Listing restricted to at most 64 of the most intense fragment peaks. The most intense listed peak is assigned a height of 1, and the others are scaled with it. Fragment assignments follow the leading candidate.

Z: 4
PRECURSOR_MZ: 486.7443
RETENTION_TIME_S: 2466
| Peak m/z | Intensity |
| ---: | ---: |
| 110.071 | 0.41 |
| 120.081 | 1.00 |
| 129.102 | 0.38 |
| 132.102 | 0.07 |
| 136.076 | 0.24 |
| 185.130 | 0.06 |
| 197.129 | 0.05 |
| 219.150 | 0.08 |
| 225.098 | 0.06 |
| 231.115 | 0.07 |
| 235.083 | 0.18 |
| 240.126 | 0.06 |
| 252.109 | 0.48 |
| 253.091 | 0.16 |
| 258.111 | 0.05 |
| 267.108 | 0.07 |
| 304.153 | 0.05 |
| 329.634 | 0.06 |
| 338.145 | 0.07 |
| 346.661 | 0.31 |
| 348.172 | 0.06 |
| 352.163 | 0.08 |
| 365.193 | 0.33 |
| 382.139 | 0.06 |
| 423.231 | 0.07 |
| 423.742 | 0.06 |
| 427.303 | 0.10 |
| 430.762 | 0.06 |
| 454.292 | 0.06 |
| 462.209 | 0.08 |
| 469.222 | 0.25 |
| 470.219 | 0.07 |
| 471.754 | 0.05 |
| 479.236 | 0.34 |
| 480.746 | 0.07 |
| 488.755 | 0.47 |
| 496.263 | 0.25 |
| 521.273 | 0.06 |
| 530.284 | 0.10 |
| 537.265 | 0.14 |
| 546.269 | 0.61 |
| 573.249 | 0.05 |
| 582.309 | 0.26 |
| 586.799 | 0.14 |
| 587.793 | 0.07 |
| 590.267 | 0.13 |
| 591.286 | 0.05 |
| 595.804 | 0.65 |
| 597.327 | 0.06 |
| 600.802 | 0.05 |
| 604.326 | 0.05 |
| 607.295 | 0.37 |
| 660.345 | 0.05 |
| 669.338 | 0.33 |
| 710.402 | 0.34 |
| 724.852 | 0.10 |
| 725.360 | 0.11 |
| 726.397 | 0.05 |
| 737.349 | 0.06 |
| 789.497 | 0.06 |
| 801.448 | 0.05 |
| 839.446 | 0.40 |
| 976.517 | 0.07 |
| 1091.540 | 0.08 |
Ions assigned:
y3 +YRM 469.222
y4 +I 582.309
y5 +K 710.402
y6 +E 839.446
y7++ +H 488.755
y8 +D 1091.540
y8++ 546.269
y9++ +V 595.804
y10++ +F 669.338
b2 +NH 252.109
b3 +L 365.193
b4 +N 479.236
b5 +Q 607.295
b5++ 304.153
y8-H2O++ 537.265
y9-H2O++ 586.799
y11-NH3++ 724.852
b2-NH3 235.083
b4-NH3 462.209
b4-H2O++ 231.115
b5-NH3 590.267
int HE 267.108
int VDH 352.163
int DHE 382.139
imm. H 110.071
imm. F 120.081
imm. Y 136.076
y11-NH3++ isotope 725.360
Sequence: NHLNQFVDHEKIYRM (confidence 0.99)
Modifications: none | Chemical formula: C86H130N26O24S | Monoisotopic mass: 1942.9472 Da | Backbone bonds with an ion: 11 of 14 | Source protein: Isopentenyl-diphosphate Delta-isomerase 1 (IDI1, Q13907) | Precursor neutral mass: 1942.948 Da | Order not fixed by the main ion series: N1-H2, Y13-M15

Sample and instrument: Organisms in this study: Escherichia coli and Homo sapiens. Sample conditions: strain: A549; material: cells. Data were acquired on peptides that had not been treated with a protease. These are HCD spectra acquired on Orbitrap Exploris 480.